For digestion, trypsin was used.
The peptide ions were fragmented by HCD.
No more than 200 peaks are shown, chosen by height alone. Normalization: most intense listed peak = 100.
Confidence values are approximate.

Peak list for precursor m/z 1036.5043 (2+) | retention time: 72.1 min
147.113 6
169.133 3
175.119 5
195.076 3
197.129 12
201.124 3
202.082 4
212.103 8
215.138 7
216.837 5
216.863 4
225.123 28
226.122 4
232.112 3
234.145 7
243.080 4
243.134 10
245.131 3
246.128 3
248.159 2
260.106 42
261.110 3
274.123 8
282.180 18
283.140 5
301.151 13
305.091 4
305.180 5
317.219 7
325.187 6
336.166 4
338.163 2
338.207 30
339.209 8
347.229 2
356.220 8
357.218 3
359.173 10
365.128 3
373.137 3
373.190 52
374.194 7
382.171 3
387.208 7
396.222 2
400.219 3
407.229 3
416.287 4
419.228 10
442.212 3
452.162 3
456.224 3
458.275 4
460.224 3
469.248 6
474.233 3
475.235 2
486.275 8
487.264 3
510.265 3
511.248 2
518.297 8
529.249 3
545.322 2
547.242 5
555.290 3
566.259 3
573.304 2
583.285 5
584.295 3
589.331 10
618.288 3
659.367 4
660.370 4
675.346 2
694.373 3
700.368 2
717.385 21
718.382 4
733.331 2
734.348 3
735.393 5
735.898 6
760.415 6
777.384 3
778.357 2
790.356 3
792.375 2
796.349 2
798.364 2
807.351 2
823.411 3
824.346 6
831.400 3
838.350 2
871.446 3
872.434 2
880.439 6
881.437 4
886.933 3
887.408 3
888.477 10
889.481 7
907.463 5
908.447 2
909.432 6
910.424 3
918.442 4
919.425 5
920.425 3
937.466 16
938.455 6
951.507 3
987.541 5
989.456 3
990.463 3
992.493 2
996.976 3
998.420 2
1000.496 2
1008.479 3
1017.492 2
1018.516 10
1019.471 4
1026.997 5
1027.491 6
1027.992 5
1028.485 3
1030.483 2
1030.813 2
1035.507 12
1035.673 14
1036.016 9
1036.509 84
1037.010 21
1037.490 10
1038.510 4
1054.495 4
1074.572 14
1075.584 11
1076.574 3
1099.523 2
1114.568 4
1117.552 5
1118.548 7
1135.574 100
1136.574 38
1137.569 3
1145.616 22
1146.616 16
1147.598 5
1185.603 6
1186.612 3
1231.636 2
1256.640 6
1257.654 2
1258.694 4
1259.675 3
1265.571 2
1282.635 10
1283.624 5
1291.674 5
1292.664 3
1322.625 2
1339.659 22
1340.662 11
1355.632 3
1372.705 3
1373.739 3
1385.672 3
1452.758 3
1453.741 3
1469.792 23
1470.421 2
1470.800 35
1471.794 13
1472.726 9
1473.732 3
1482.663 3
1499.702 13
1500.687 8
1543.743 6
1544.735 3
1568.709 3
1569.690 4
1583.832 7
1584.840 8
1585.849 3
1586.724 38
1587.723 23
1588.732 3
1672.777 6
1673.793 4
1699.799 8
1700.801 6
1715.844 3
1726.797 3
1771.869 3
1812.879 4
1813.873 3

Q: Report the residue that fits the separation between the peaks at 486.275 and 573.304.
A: The spacing of 87.029 matches serine (S), whose residue mass is 87.032.

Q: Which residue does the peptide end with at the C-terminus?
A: Lysine [K].

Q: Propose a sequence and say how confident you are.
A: VC[Carbamidomethyl]LISC[Carbamidomethyl]GFPTGYGAAVNSAK, probability 0.99

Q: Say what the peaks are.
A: y1 147.113, y2-NH3 201.124, int. NS 202.082, a2 232.112, int. C[Carbamidomethyl]L-CO 246.128, b2 260.106, b2 isotope 261.110, int. C[Carbamidomethyl]L 274.123, int. VNS-H2O 283.140, int. VNS 301.151, int. SC[Carbamidomethyl]G 305.091, y3 305.180, int. C[Carbamidomethyl]GF 365.128, b3 373.190, b3 isotope 374.194, int. C[Carbamidomethyl]LI 387.208, y4 419.228, int. SC[Carbamidomethyl]GF 452.162, a4 458.275, y10++ 469.248, b4 486.275, y11-NH3++ 511.248, y5 518.297, b5-H2O 555.290, b5 573.304, y6 589.331, y7 660.370, y8-NH3 700.368, y8 717.385, b6 733.331, b7 790.356, y9 880.439, y9 isotope 881.437, b8-H2O 919.425, b8-H2O isotope 920.425, y10 937.466, y11 1038.510, y12-H2O 1117.552, y12-NH3 1118.548, y12 1135.574, y12 isotope 1136.574, y12 2nd isotope 1137.569, y13 1282.635, y14-NH3 1322.625, y14 1339.659, y14 isotope 1340.662, b12 1355.632, y15-NH3 1482.663, y15 1499.702, y16-H2O 1568.709, y16-NH3 1569.690, y16 1586.724, y16 isotope 1587.723, y16 2nd isotope 1588.732, y17 1699.799, y17 isotope 1700.801, y18 1812.879, y18 isotope 1813.873